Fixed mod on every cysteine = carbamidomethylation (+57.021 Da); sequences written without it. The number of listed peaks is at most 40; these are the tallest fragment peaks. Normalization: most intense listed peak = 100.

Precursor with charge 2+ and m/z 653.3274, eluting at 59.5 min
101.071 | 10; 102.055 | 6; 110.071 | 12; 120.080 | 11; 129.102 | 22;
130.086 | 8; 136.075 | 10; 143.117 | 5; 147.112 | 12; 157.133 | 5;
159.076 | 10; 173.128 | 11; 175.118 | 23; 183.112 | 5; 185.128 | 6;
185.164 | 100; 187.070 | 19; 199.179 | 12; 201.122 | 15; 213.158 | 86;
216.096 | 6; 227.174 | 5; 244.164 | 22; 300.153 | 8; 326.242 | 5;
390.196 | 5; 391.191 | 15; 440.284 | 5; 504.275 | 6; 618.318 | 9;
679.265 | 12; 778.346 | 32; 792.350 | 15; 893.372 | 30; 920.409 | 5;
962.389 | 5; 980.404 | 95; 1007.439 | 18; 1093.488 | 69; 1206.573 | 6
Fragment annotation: 175.118 [y1 +R]; 391.191 [y3 +SE]; 504.275 [y4 +L]; 618.318 [y5 +N]; 778.346 [y6 +C]; 893.372 [y7 +D]; 980.404 [y8 +S]; 1093.488 [y9 +L]; 1206.573 [y10 +L]; 213.158 [b2 +VL]; 326.242 [b3 +L]; 962.389 [y8-H2O]; 185.164 [a2]; 173.128 [int LS-CO]; 183.112 [int LS-H2O]; 199.179 [int LL-CO]; 201.122 [int LS]; 227.174 [int LL]; 102.055 [imm(E)]
Potential peptides:
#1 VLLSDCNLSER: 0.99
Calculated monoisotopic mass: 1304.6395 Da; Matched intensity: 70%; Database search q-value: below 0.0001; Measured neutral mass: 1304.640 Da

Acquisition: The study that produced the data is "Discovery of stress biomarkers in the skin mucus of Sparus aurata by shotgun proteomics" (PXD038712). The biological material was derived from Sparus aurata. Sample details: material: skin mucus; treatment: hypoxia. Digestion protease: trypsin. These spectra were measured on Q Exactive.